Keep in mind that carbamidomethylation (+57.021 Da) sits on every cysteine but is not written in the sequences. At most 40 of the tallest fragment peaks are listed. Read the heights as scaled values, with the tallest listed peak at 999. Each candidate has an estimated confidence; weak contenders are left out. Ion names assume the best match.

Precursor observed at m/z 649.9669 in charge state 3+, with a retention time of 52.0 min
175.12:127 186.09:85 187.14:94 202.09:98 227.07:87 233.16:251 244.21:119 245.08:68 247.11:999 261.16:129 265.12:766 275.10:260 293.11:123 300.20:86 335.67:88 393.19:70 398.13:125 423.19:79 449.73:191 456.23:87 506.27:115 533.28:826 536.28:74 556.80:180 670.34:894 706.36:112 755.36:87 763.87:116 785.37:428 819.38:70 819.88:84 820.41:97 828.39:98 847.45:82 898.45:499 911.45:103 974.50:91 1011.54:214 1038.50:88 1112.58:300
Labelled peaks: 175.12 [y1 +R], 533.28 [y4 +PNF], 670.34 [y5 +H], 335.67 [y5++], 785.37 [y6 +D], 393.19 [y6++], 898.45 [y7 +I], 449.73 [y7++], 1011.54 [y8 +I], 506.27 [y8++], 1112.58 [y9 +T], 556.80 [y9++], 706.36 [y12++ +NGQ], 763.87 [y13++ +D], 828.39 [y14++ +E], 293.11 [b2 +EY], 755.36 [y13-NH3++], 819.38 [y14-H2O++], 819.88 [y14-NH3++], 275.10 [b2-H2O], 265.12 [a2], 186.09 [int. GQ], 227.07 [int. ED-H2O], 245.08 [int. ED]
Proposed peptide: EYEDNGQTIIDHPNFR
Match probability: 99%
Other possibilities: none in contention
Chemical formula: C84H122N24O30
Calculated mass: 1946.8759 Da
Intensity explained: 69%
Source protein: TLDc domain-containing protein (EHI_134660, C4M015)
Taxon: Entamoeba histolytica
Neutral mass: 1946.879 Da
Stretches of unproven order: E1-Y2, N5-Q7, P13-F15

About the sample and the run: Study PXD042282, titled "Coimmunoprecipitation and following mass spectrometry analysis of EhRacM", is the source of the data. Sample organism: Entamoeba histolytica HM-1:IMSS. The study asks which proteins bind the Rho small GTPase EhRacM, a negative regulator of macropinocytosis in Entamoeba histolytica. HA-tagged EhRacM and an empty HA vector (mock) were expressed in trophozoites, crosslinked, and immunoprecipitated with anti-HA. Three independent co-IP pairs were analysed by shotgun proteomics. Sample conditions: strain: HM-1:IMSS; material: trophozoites; genotype: HA-EhRacM overexpression; treatment: DSP crosslinking; medium: BIS medium; extract: anti-HA co-immunoprecipitation eluate. Enzyme used for proteolysis: trypsin. The instrument used was Orbitrap Fusion Lumos.